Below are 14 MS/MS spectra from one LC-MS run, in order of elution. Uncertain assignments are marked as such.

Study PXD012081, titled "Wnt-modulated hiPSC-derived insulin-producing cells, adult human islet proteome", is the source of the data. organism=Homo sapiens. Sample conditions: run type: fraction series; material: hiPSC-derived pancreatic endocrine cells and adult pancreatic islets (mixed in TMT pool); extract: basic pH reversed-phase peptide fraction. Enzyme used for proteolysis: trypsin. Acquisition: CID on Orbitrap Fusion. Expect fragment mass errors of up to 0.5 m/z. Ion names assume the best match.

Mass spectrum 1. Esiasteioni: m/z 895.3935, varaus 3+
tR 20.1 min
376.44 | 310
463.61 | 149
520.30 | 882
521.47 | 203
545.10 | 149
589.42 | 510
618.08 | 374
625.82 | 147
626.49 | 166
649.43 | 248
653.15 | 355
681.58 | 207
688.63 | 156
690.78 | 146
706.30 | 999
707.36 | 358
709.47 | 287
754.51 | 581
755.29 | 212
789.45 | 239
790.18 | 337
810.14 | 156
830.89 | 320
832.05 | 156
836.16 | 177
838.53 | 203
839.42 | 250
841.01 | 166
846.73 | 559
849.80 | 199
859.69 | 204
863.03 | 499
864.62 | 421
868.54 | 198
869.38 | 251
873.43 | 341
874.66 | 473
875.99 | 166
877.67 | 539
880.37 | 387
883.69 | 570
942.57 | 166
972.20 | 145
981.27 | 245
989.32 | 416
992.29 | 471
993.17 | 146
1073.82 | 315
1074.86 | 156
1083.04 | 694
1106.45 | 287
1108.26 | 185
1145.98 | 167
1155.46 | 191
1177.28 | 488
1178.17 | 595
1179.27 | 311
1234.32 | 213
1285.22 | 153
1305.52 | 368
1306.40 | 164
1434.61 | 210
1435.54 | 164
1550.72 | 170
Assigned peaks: 376.44: y1 | 520.30: y3 | 521.47: y3 13C | 625.82: y10(2+) | 649.43: y4 | 653.15: b10(2+) | 690.78: y11(2+) | 706.30: y5 | 707.36: y5 13C | 754.51: y13(2+) | 790.18: y14(2+) | 839.42: b13(2+) | 846.73: y15(2+) | 992.29: b6 | 993.17: b6 13C | 1073.82: b18-18(2+) | 1083.04: b18(2+) | 1106.45: b7 | 1145.98: b20-18(2+) | 1177.28: b8 | 1234.32: b9 | 1305.52: b10 | 1306.40: b10 13C | 1434.61: b11 | 1435.54: b11 13C
Possible identities:
* [TMT6plex]-QSC[Carbamidomethyl]EEENAGAEDQDGEGEGSK[TMT6plex] (0.99)

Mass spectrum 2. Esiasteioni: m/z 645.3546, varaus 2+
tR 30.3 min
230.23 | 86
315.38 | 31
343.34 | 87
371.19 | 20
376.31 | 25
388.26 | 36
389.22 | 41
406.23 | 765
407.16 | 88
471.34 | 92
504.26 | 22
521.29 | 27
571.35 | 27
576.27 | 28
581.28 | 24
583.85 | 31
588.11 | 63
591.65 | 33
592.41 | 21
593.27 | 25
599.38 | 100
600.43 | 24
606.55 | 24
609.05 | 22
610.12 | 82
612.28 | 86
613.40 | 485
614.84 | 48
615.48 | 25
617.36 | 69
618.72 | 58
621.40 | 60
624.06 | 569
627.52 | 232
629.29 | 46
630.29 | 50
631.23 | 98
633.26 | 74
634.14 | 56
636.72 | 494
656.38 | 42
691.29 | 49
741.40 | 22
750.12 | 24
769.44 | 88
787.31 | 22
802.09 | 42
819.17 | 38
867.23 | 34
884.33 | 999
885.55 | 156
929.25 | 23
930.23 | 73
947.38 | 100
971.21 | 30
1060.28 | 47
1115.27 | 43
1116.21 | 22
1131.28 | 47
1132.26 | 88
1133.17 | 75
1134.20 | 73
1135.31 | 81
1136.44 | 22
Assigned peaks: 315.38: a1 | 343.34: b1 | 388.26: y4-18 | 389.22: y4-17 | 406.23: y4 | 407.16: y4 13C | 471.34: b2 | 504.26: y5-17 | 521.29: y5 | 571.35: a3 | 581.28: b3-18 | 599.38: b3 | 600.43: b3 13C | 617.36: y6-17 | 636.72: precursor-18(2+) | 656.38: b4 | 691.29: y7 | 769.44: b5 | 884.33: b6 | 947.38: y9
Possible identities:
* [TMT6plex]-LQQGLDSGSR (0.99)

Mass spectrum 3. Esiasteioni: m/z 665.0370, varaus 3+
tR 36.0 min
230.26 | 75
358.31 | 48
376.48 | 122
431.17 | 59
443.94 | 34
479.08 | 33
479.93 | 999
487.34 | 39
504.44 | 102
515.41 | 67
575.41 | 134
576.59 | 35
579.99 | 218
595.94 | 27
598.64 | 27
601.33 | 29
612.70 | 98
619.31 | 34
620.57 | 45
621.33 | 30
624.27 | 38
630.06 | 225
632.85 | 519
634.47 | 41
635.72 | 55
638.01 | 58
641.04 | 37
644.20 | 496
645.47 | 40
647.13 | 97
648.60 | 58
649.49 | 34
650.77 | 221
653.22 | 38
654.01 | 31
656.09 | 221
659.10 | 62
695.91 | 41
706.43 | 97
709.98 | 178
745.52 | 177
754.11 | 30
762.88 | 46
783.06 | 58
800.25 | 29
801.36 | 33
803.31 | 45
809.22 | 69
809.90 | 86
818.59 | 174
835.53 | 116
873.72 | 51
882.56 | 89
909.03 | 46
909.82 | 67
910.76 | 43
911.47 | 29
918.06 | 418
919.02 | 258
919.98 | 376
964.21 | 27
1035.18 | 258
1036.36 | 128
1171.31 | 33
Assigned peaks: 376.48: y1 | 479.93: b5(2+) | 487.34: y2-17 | 504.44: y2 | 515.41: b6(2+) | 575.41: y3 | 576.59: y3 13C | 579.99: b7(2+) | 644.20: b8(2+) | 706.43: y4 | 709.98: b9(2+) | 745.52: b10(2+) | 783.06: y10(2+) | 818.59: y11(2+) | 835.53: y5
Possible identities:
* [TMT6plex]-QAK[TMT6plex]GDAEEMAQK[TMT6plex] (0.99)

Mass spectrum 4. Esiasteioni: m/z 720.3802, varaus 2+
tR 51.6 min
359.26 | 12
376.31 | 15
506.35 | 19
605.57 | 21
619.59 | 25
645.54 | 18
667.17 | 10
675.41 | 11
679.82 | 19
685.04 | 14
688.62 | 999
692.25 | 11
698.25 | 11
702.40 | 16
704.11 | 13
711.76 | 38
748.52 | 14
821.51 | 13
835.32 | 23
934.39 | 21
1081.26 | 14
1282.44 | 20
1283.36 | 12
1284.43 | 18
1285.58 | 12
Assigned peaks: 934.39: y8
Possible identities:
* [TMT6plex]-M[Oxidation]ESVFNQAIR (0.90)

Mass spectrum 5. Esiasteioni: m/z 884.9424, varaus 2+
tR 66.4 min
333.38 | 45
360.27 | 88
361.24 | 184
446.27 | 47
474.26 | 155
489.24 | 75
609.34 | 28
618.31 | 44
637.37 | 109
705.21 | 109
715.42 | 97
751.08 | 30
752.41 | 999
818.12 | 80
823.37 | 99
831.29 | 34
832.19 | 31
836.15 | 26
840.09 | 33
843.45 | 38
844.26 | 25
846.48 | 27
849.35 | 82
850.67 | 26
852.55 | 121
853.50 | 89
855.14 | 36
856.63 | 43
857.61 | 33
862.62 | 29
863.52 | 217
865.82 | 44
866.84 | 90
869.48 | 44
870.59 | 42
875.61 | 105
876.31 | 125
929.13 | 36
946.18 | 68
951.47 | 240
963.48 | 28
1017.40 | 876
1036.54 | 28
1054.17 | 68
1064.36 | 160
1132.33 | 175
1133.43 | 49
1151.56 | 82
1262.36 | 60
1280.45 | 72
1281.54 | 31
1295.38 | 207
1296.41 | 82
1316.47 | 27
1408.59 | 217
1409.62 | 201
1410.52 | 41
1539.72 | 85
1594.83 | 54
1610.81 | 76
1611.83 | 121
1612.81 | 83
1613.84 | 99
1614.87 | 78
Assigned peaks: 360.27: y3 | 361.24: b1 | 446.27: a2 | 474.26: b2 | 489.24: y4 | 609.34: a3 | 618.31: y5 | 637.37: b3 | 705.21: y6 | 752.41: b4 | 823.37: b5 | 951.47: b6 | 1017.40: y9 | 1036.54: a7 | 1064.36: b7 | 1132.33: y10 | 1151.56: b8 | 1280.45: b9 | 1281.54: b9 13C | 1295.38: y11 | 1296.41: y11 13C | 1408.59: y12 | 1594.83: b12
Possible identities:
* [TMT6plex]-MLYDAQLSEEQGR (0.99)

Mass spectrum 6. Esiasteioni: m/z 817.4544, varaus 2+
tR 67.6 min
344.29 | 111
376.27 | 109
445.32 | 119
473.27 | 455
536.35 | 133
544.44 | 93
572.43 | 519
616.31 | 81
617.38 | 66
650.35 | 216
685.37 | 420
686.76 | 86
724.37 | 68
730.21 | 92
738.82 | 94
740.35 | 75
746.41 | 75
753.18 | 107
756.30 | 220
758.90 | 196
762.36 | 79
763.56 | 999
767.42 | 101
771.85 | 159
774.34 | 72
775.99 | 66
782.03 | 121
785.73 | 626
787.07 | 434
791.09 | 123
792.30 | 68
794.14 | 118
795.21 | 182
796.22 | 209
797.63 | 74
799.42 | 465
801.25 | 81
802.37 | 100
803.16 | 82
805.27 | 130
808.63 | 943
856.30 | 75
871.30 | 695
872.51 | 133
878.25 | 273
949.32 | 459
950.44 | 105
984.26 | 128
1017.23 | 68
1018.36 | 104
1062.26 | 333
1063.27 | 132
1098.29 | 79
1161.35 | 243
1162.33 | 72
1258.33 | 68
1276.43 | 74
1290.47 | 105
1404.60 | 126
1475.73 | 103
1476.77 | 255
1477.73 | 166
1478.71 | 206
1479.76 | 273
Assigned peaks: 344.29: b1 | 376.27: y1 | 445.32: a2 | 473.27: b2 | 536.35: y2 | 544.44: a3 | 572.43: b3 | 650.35: y3 | 685.37: b4 | 746.41: y4-17 | 756.30: b5 | 763.56: y4 | 808.63: precursor-18(2+) | 871.30: b6 | 878.25: y5 | 949.32: y6 | 950.44: y6 13C | 1062.26: y7 | 1063.27: y7 13C | 1098.29: b8 | 1161.35: y8 | 1162.33: y8 13C | 1258.33: b9 | 1290.47: y9
Possible identities:
* [TMT6plex]-NEVIADINC[Carbamidomethyl]K[TMT6plex] (0.99)

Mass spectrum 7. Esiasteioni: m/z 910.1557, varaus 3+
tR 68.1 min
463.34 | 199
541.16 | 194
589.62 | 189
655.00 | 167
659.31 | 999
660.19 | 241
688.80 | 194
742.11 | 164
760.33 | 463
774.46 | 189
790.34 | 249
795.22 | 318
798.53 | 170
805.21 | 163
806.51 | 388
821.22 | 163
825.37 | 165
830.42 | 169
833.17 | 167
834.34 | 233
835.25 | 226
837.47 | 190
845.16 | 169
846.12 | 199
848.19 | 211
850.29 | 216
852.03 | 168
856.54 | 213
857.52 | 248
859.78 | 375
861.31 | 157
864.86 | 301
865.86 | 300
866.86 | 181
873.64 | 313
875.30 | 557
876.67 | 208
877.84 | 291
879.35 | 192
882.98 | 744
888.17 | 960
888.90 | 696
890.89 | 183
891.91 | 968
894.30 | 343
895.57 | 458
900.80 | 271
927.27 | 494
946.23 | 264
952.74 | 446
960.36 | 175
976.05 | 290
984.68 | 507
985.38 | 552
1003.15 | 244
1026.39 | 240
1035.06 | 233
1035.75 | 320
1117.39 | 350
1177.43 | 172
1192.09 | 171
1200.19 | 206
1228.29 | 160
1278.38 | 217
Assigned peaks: 463.34: y2 | 655.00: b8(2+) | 659.31: y4 | 660.19: y4 13C | 760.33: y5 | 806.51: b11(2+) | 875.30: y6 | 882.98: b13-18(2+) | 891.91: b13(2+) | 927.27: b14(2+) | 946.23: y7 | 976.05: b15-18(2+) | 985.38: b15(2+) | 1026.39: b16-18(2+) | 1035.75: b16(2+) | 1117.39: y9 | 1177.43: b19(2+)
Possible identities:
* [TMT6plex]-K[TMT6plex]GSMISVM[Oxidation]SSEGNADTPVSK[TMT6plex] (0.50)
* [TMT6plex]-K[TMT6plex]GSM[Oxidation]ISVMSSEGNADTPVSK[TMT6plex] (0.45)
Localization is not certain.

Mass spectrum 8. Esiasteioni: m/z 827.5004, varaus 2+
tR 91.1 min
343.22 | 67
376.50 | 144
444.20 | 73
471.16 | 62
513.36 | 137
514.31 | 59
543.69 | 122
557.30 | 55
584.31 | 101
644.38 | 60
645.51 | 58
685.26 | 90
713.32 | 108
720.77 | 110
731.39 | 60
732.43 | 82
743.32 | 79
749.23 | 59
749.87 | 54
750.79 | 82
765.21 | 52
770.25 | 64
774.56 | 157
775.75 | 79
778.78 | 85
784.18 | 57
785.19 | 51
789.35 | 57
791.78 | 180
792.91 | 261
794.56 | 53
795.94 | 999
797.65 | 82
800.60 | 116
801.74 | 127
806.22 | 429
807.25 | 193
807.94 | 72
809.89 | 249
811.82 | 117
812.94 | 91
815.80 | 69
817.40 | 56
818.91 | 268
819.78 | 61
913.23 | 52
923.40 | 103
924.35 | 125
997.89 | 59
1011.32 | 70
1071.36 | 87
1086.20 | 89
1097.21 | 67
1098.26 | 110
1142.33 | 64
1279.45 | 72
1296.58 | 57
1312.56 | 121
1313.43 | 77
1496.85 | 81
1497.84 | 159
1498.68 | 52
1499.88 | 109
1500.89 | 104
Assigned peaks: 343.22: b1 | 444.20: b2 | 513.36: y2 | 514.31: y2 13C | 557.30: b3 | 584.31: y3 | 644.38: b4 | 713.32: y4 | 731.39: b5 | 923.40: y6
Possible identities:
* [TMT6plex]-LTISSPLEAHK[TMT6plex] (0.99)

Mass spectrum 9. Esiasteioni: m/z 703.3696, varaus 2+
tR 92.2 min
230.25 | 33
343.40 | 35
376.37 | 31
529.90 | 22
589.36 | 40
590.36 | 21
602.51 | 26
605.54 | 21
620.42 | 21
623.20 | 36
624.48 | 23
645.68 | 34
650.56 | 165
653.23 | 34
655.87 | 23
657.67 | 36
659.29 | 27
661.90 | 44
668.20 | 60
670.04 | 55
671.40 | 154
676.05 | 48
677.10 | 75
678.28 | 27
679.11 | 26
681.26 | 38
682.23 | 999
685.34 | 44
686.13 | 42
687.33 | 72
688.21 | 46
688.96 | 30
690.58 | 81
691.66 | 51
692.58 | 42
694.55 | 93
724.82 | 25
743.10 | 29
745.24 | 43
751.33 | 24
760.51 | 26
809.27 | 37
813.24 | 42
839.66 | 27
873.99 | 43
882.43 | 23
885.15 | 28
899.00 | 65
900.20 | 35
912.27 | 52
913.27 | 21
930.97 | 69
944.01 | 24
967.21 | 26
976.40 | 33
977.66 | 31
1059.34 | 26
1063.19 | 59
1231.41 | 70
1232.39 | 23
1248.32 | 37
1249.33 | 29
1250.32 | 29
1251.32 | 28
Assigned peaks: 650.56: b4 | 813.24: b5 | 912.27: b6 | 913.27: b6 13C | 1059.34: b7 | 1063.19: y9 | 1231.41: b9 | 1232.39: b9 13C
Possible identities:
* [TMT6plex]-LYGSYVFGDR (0.90)

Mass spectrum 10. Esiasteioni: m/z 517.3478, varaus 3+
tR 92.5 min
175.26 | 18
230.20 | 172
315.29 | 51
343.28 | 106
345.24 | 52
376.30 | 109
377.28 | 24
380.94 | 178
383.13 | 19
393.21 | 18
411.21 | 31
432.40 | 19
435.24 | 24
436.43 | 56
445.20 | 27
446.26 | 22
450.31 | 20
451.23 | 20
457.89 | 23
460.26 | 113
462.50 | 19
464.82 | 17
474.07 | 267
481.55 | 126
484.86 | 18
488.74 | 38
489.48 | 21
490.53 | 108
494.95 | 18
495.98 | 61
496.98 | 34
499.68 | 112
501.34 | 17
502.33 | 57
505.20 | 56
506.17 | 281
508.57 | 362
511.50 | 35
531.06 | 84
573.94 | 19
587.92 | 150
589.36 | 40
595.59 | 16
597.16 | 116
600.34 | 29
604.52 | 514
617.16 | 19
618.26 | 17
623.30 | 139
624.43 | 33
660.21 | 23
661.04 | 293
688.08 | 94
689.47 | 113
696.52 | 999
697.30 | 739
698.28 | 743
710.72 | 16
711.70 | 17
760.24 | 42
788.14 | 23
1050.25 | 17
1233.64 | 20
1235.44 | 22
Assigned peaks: 315.29: a1 | 343.28: b1 | 376.30: y1 | 377.28: y1 13C | 474.07: b4(2+) | 481.55: y4(2+) | 490.53: b2 | 505.20: y2 | 511.50: precursor-18(3+) | 531.06: y5(2+) | 587.92: b6(2+) | 589.36: b3 | 604.52: y3 or y6(2+)
Possible identities:
* [TMT6plex]-LFVK[TMT6plex]VEK[TMT6plex] (0.99)

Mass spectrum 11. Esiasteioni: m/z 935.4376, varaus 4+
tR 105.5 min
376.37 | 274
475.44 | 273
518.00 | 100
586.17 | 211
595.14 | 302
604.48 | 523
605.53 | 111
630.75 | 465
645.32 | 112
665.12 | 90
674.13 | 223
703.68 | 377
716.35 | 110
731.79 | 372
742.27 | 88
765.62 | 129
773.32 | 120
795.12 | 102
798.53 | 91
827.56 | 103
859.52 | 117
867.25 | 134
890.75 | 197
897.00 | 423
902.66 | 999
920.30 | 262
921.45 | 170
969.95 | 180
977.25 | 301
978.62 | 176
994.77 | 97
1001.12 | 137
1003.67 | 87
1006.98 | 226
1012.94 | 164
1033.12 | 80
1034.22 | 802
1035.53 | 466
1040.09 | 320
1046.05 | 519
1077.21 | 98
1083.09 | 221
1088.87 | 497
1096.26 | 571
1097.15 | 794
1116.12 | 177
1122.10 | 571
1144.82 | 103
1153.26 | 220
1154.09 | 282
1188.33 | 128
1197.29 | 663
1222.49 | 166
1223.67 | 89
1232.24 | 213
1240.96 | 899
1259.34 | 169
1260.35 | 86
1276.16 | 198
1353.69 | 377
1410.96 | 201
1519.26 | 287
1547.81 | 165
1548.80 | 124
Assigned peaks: 376.37: y1 | 475.44: y2 | 604.48: y3 | 605.53: y3 13C | 645.32: b3 | 703.68: y4 | 716.35: b4 | 731.79: y18(3+) | 742.27: y12(2+) | 773.32: b5 | 798.53: y20(3+) | 827.56: y21(3+) | 867.25: y14(2+) | 1144.82: y19-18(2+) | 1197.29: y20(2+) | 1240.96: y21(2+) | 1276.16: y22(2+) | 1410.96: b26(2+) | 1547.81: b14 or y29(2+)
Possible identities:
* [TMT6plex]-NWDAGFGGPGASSNPC[Carbamidomethyl]SDSYHGPSANSEVEVK[TMT6plex] (0.99)

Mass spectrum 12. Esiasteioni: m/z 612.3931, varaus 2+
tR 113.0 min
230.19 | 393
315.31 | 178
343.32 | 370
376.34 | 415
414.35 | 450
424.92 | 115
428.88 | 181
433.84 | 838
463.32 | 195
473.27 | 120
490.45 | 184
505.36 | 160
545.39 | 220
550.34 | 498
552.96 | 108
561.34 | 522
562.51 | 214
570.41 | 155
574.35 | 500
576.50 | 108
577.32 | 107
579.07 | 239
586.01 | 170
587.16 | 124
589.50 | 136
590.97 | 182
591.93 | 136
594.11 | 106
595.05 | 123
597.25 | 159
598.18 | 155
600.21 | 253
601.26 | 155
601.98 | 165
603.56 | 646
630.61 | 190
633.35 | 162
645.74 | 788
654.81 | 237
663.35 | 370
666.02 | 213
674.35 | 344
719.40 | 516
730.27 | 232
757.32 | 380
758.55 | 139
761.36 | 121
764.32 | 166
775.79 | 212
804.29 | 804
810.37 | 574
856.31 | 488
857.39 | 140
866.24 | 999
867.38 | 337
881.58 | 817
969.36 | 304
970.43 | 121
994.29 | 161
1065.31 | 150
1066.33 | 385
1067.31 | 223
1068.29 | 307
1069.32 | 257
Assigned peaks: 315.31: a1 | 343.32: b1 | 376.34: y1 | 414.35: b2 | 463.32: y2 | 550.34: y3 | 561.34: b3 | 562.51: b3 13C | 603.56: precursor-18(2+) | 663.35: y4 | 674.35: b4 | 761.36: b5 | 810.37: y5 | 881.58: y6
Possible identities:
* [TMT6plex]-LAFLSSK[TMT6plex] (0.99)

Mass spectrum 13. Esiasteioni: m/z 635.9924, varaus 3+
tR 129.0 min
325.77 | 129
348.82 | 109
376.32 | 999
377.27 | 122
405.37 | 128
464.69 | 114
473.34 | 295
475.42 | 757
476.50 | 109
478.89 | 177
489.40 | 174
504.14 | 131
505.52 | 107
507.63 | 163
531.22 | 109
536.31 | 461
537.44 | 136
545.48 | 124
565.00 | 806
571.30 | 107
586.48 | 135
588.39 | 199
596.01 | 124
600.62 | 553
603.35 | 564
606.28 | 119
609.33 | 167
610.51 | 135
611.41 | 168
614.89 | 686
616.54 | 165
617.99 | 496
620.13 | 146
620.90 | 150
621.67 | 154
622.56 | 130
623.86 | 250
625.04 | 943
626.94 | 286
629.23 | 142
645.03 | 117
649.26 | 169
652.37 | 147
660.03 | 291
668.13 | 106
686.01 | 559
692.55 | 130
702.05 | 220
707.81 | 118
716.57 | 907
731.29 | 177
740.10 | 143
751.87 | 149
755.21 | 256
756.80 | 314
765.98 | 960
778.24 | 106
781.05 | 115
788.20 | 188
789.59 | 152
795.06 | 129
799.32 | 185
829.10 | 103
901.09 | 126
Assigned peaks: 376.32: y1 | 377.27: y1 13C | 475.42: y2 | 476.50: y2 13C | 588.39: y3 | 603.35: b5 | 652.37: y9(2+) | 660.03: b11(2+) | 702.05: y10(2+) | 716.57: y4 | 765.98: y11(2+) or b13(2+)
Possible identities:
* [Acetyl]-AM[Oxidation]DQVNALC[Carbamidomethyl]EQLVK[TMT6plex] (0.99)

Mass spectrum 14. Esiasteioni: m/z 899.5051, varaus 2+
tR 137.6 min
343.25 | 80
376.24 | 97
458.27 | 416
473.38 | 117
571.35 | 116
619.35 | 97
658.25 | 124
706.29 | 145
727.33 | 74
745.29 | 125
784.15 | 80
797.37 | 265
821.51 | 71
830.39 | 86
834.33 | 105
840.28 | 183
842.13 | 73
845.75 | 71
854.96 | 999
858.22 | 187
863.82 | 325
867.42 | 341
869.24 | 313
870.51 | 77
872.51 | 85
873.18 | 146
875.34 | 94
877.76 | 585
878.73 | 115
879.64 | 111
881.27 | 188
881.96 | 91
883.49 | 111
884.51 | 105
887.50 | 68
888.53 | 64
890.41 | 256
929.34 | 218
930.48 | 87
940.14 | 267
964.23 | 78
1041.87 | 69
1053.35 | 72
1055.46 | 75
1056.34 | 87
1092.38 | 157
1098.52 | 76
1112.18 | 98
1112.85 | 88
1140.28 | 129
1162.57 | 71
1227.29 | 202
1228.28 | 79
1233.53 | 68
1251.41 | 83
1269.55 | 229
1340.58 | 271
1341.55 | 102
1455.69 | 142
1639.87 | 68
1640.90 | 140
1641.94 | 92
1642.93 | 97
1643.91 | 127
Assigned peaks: 343.25: b1 | 458.27: b2 | 571.35: b3 | 619.35: y4 | 658.25: b4 | 706.29: y5 | 727.33: b5-18 | 745.29: b5 | 797.37: b11(2+) | 840.28: b6-18 | 854.96: b12(2+) | 858.22: b6 | 869.24: y6 | 890.41: precursor-18(2+) | 929.34: b7 | 930.48: b7 13C | 940.14: y7 | 1053.35: y8 | 1092.38: b8 | 1140.28: y9 | 1227.29: y10 | 1228.28: y10 13C | 1340.58: y11 | 1341.55: y11 13C | 1455.69: y12
Possible identities:
* [TMT6plex]-LDLSSLAYSGK[TMT6plex]DA (0.99)